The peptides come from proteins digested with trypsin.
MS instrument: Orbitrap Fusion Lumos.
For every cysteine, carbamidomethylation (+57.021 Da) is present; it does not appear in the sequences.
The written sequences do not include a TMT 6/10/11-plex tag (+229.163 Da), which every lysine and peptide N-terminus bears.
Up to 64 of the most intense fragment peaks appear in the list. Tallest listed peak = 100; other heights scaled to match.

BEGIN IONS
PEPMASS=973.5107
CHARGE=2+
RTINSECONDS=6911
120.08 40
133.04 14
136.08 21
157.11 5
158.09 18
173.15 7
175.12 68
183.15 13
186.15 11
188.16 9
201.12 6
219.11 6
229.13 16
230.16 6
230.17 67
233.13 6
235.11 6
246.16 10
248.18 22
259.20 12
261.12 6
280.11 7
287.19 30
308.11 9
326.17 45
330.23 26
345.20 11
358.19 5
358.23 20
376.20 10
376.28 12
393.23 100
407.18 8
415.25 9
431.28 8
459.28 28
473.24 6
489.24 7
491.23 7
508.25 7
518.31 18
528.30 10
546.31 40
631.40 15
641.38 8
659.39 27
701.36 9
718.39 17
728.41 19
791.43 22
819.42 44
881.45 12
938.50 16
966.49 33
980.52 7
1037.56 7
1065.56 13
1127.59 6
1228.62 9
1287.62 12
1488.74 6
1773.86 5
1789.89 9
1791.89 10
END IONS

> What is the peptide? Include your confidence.
- GATSLCFVYPLDFAR	secure, 99%

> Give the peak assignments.
y3 at 393.23, y1 at 175.12, tag ion at 230.17, internal PLD at 326.17, b6 at 819.42, imm(F) at 120.08, b4 at 546.31, b7 at 966.49, b1 at 287.19, b3 at 459.28, b5 at 659.39, a2 at 330.23, a6 at 791.43, imm(Y) at 136.08, b2 at 358.23, a4 at 518.31, y1-NH3 at 158.09, y6 at 718.39, a7 at 938.50, y2-NH3 at 229.13, a5 at 631.40, imm(C(cam)) at 133.04, b8 at 1065.56, y7 at 881.45, a1 at 259.20, y10 at 1287.62, b4-H2O at 528.30, y3-NH3 at 376.20, y2 at 246.16, y6-NH3 at 701.36, internal CF at 308.11, b9 at 1228.62, b5-H2O at 641.38, internal CFV at 407.18, a3 at 431.28, a8 at 1037.56, y4 at 508.25, internal CF-CO at 280.11, y8 at 980.52, y4-NH3 at 491.23, internal YPLD at 489.24, internal FA at 219.11, internal YP-CO at 233.13, internal PLDF at 473.24, internal SL at 201.12, y9 at 1127.59, internal YP at 261.12, y1-H2O at 157.11

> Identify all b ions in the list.
b1, b2, b3, b4, b5, b6, b7, b8 and b9.

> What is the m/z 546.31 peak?
mz=546.31; ion=b4; description=the first 4 residues (GATS), charge 1+

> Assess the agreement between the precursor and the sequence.
The computed m/z is 973.5058; the error is therefore +5.0 ppm.